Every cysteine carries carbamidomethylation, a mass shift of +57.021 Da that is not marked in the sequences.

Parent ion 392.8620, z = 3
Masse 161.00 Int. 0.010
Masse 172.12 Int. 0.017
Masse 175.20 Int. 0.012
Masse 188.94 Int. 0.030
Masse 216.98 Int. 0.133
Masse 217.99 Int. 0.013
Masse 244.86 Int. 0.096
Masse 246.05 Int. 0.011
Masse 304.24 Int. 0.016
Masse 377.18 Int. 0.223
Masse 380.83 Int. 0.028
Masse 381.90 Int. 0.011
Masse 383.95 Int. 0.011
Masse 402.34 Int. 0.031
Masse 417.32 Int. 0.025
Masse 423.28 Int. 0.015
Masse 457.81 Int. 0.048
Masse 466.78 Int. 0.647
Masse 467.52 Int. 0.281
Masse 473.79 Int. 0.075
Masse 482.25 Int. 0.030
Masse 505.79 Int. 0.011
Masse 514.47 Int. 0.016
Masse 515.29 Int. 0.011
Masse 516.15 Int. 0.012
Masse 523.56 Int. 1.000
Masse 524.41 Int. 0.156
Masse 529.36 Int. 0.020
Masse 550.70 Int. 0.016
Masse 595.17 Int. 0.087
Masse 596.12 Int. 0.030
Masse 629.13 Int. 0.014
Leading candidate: MLERDDLER, probability 0.99
Modifications: none
Chemical formula: C47H81N15O18S
Cleavages seen: 4 of 8
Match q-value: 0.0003
Source protein: ATPase AAA-2 domain protein (Amuc_0059, B2ULB6)
Location: 743-751
Protein's organism: Akkermansia muciniphila
Assigned peaks: 417.32 is y3 | 402.34 is y6++ | 466.78 is y7++ | 523.56 is y8++ | 380.83 is b6++ | 457.81 is y7-H2O++

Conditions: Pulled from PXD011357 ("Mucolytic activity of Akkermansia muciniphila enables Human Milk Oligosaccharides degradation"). The origin of the sample is Akkermansia muciniphila ATCC BAA-835. The study asks whether Akkermansia muciniphila can grow on human milk and degrade human milk oligosaccharides using its mucin-degrading enzymes. Label-free proteomics compared cells grown in basal medium with purified mucin (15 h) against cells grown with 10% human milk (48 h), with 4 biological replicates each and each gel lane cut into three slices. Recorded for this sample: strain: Muc T (ATCC BAA-835); material: cells; genotype: wild type; medium: basal medium with 0.5% purified mucin; time: 15 h. Proteolytic enzyme: trypsin. Measured on LTQ Orbitrap (CID). Fragments were measured at unit resolution, so match them within 0.5 m/z.